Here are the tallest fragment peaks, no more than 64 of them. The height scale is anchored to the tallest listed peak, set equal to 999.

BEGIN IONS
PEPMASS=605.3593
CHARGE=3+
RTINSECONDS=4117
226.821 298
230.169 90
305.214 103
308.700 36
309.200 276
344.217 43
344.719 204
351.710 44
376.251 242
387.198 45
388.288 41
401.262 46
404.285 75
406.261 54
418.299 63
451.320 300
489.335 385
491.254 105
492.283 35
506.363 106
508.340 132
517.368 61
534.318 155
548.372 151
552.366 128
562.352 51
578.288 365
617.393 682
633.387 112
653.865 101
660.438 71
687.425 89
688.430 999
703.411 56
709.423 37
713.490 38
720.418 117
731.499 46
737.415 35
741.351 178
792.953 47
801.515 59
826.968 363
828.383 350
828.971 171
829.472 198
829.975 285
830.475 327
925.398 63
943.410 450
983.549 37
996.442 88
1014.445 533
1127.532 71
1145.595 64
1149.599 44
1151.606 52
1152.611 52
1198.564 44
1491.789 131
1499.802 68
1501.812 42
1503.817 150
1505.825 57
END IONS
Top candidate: unidentified

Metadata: The proteins underwent trypsin digestion. Acquisition instrument: Orbitrap Fusion Lumos.